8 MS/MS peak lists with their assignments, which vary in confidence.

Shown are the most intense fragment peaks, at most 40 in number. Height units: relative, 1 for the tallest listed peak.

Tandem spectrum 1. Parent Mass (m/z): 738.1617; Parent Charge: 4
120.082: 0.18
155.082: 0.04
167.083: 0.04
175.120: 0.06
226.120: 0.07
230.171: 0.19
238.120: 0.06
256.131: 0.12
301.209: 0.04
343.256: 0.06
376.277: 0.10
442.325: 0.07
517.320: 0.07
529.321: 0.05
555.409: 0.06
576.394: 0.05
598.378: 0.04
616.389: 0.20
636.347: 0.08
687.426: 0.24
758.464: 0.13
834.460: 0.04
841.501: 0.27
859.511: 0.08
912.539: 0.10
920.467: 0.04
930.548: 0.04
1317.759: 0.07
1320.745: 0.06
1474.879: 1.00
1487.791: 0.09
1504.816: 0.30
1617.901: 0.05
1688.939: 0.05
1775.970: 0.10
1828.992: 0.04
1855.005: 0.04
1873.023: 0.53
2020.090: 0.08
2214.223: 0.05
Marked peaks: F immonium at 120.082, y1 at 175.120, intact tag at 230.171, int(PSA-H2O) at 238.120, int(PSA) at 256.131, b3 at 517.320, b4-H2O at 598.378, b4 at 616.389, b5 at 687.426, b6 at 758.464, y7 at 834.460, b7-H2O at 841.501, b7 at 859.511, b8-H2O at 912.539, b8 at 930.548, y13-NH3 at 1487.791, y13 at 1504.816, y14 at 1617.901, y15 at 1688.939, y16 at 1775.970, y17-H2O at 1855.005, y17 at 1873.023, y18 at 2020.090
Assignment: (+229.16)-SVTVAATAFPSALPAAQFRPH(+57.02)GLTPR 0.65; or anything else 0.35

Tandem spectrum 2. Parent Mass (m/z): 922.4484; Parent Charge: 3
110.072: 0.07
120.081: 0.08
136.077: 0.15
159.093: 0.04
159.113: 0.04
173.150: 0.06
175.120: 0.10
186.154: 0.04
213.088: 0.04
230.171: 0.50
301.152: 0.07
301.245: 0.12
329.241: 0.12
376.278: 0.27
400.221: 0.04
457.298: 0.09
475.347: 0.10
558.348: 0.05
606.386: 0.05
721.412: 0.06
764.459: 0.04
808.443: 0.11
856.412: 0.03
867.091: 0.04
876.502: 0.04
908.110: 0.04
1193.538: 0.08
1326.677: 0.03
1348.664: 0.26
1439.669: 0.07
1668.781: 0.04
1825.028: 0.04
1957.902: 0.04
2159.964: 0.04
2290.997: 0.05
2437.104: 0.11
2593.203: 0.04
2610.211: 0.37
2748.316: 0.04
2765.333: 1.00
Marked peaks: Y immonium at 136.077, intact tag at 230.171, int(GATA) at 301.152, a1 at 301.245, b1 at 329.241, y1 at 376.278, b2 at 457.298, y2 at 475.347, b3 at 558.348, y3 at 606.386, b4 at 721.412, y5 at 764.459, b5 at 808.443, y11 at 1326.677, b10 at 1439.669, b13 at 1668.781, y16 at 1957.902, b18 at 2159.964, b19 at 2290.997, y20 at 2437.104, prec at 2765.333
Assignment: (+229.16)-VQTYSPYAYDGATAMMSAMVK(+229.16) with a sodium ion in place of a proton (+21.982 Da) (unlocalised) 0.90

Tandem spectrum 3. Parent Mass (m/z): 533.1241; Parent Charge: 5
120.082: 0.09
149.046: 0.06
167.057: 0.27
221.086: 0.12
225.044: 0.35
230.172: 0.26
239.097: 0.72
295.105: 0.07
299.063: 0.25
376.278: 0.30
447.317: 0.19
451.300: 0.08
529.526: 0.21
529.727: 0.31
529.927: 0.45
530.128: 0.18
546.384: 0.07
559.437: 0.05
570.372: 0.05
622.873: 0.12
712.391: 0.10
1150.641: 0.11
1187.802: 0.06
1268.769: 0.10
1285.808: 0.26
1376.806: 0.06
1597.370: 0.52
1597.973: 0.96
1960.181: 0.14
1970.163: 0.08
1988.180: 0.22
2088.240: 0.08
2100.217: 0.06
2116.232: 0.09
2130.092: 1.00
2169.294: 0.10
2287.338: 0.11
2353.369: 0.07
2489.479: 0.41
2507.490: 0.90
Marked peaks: intact tag at 230.172, y1 at 376.278, y2 at 447.317, b4++ at 451.300, prec-H2O^5 at 529.526, prec-NH3^5 at 529.727, prec-NH3^5 M+1 at 529.927, prec-NH3^5 M+2 at 530.128, y3 at 546.384, a1 at 559.437, y8 at 1150.641, b7-NH3 at 1268.769, b7 at 1285.808, y10 at 1376.806, a13 at 1960.181, b13-H2O at 1970.163, b13 at 1988.180, a14 at 2088.240, b14 at 2116.232
Assignment: (+229.16)-K(+229.16)ISNIRDLLPVLEQVAK(+229.16) + a calcium ion in place of two protons (+37.947 Da) (site open) 0.40; or anything else 0.60

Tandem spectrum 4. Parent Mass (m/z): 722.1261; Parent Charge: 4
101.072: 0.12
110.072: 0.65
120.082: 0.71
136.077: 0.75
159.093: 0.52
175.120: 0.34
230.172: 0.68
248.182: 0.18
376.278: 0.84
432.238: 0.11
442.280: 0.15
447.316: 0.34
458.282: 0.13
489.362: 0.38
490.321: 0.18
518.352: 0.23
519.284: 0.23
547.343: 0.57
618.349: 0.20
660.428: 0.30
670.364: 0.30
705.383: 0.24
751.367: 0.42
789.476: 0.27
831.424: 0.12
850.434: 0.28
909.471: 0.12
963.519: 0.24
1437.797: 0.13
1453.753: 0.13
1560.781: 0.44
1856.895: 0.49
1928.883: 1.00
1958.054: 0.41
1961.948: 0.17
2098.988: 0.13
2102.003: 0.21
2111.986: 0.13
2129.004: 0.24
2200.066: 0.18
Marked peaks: H immonium at 110.072, F immonium at 120.082, Y immonium at 136.077, W immonium at 159.093, intact tag at 230.172, y1 at 376.278, y2 at 447.316, b2 at 458.282, y3 at 518.352, y11 at 1453.753, b12 at 1560.781
Assignment: (+229.16)-EVMLLGMGSHFEVWDAATYAAK(+229.16) isolated at M+1 0.75; or anything else 0.25

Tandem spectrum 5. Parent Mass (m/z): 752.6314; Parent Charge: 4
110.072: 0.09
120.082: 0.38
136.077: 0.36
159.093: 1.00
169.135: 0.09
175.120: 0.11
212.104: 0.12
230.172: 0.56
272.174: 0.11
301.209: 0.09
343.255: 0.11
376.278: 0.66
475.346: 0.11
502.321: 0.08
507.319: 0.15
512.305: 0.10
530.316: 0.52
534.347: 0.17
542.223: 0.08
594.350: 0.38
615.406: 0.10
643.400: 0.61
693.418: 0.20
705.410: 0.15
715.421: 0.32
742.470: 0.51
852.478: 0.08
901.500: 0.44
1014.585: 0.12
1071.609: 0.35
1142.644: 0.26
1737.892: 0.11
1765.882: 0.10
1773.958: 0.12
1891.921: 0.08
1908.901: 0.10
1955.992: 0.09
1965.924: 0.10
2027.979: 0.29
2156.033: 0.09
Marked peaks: F immonium at 120.082, W immonium at 159.093, intact tag at 230.172, b1 at 301.209, y1 at 376.278, a4 at 502.321, b4-H2O at 512.305, b4 at 530.316, y3 at 534.347, a5 at 615.406, b5 at 643.400, y5 at 705.410, b6 at 742.470, y6 at 852.478, a15 at 1737.892, b15 at 1765.882, y15 at 1908.901, y16 at 1965.924, b17 at 2027.979, b18 at 2156.033
Assignment: (+229.16)-AAGTIVWNGPVGVFEFDQFGNGTK(+229.16) plus a calcium ion in place of two protons (+37.947 Da), site not determined 0.90

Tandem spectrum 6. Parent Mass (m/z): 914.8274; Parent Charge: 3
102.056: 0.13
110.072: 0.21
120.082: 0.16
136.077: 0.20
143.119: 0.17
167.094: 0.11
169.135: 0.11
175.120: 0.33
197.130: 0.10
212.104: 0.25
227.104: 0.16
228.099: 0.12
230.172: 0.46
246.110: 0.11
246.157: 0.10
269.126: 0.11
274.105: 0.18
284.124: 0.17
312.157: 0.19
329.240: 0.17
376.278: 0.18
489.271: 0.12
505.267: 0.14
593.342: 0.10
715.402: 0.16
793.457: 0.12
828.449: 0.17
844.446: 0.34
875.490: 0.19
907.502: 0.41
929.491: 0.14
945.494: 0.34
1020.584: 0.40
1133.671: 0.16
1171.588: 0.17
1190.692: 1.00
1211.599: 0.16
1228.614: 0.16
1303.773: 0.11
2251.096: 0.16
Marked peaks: E immonium at 102.056, Y immonium at 136.077, y1 at 175.120, int(PN) at 212.104, int(PE) at 227.104, intact tag at 230.172, y2 at 246.157, int(GPN) at 269.126, int(PEG) at 284.124, b1 at 329.240, b2 at 489.271, y5 at 593.342, b4 at 715.402, y7 at 793.457, b5 at 844.446, y8 at 907.502, b6 at 945.494, y9 at 1020.584, y10 at 1133.671, b8 at 1171.588, y11 at 1190.692, b9 at 1228.614, y12 at 1303.773
Assignment: (+229.16)-VC(+57.02)P(+15.99)IETPEGPNIGLINSLALYAR 0.75; or anything else 0.25

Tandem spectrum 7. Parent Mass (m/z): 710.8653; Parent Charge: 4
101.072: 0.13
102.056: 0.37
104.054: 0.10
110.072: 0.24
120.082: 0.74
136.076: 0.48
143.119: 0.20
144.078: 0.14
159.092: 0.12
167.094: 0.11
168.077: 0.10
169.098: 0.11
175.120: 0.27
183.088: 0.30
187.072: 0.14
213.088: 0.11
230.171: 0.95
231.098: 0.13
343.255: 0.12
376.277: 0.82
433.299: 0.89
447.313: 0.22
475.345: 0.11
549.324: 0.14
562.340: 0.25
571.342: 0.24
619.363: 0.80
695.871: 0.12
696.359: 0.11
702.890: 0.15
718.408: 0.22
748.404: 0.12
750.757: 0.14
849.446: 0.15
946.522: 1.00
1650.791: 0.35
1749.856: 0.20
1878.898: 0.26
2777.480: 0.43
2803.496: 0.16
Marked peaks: E immonium at 102.056, M immonium at 104.054, H immonium at 110.072, F immonium at 120.082, int(EG) at 187.072, int(DP) at 213.088, intact tag at 230.171, int(TE) at 231.098, y1 at 376.277, y2 at 433.299, y3 at 562.340, b4 at 571.342, y4 at 619.363, b5 at 718.408, y5 at 748.404, y6 at 849.446, b7 at 946.522, b12 at 1650.791, b13 at 1749.856, b14 at 1878.898
Assignment: (+229.16)-GIGNFLDPH(+57.02)HM(+15.99)EVELTEGEGK(+229.16) 0.25; or (+229.16)-GIGNFLDPHH(+57.02)M(+15.99)EVELTEGEGK(+229.16) 0.20; or (+229.16)-GIGNFLDP(+15.99)H(+57.02)HMEVELTEGEGK(+229.16) 0.15; or (+229.16)-GIGNFLDPH(+57.02)H(+15.99)MEVELTEGEGK(+229.16) 0.15; or anything else 0.25
Too few site-determining ions to place the modification firmly.

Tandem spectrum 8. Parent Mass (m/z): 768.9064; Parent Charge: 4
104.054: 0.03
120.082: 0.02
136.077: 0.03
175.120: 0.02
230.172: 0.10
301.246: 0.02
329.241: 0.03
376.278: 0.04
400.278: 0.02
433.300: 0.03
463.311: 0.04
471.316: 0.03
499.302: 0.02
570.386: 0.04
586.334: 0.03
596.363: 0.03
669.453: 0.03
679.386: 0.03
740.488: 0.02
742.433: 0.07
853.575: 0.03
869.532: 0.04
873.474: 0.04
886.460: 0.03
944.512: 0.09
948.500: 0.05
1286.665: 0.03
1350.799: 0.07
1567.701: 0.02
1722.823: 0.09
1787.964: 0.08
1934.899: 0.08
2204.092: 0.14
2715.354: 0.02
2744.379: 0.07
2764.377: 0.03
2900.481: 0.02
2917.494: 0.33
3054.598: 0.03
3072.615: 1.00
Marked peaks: M immonium at 104.054, Y immonium at 136.077, intact tag at 230.172, a1 at 301.246, b1 at 329.241, y1 at 376.278, b2 at 400.278, y2 at 463.311, b3 at 471.316, b4 at 570.386, b5 at 669.453, b6 at 740.488, b7 at 869.532, y6 at 886.460, y10 at 1286.665, b11 at 1350.799, y14 at 1722.823, y16 at 1934.899, y18 at 2204.092, y24 at 2744.379, prec at 3072.615
Assignment: (+229.16)-VAAVVAELRPDGSYEVIGMGQSESK(+229.16) + a sodium ion in place of a proton (+21.982 Da) (site open) 0.90

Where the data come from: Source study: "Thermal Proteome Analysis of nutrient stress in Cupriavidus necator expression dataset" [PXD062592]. The biological source of the sample is Cupriavidus necator H16. Digestion protease: trypsin. Run on Q Exactive. Fragments with a clear isotope pattern were recalculated as singly charged ions.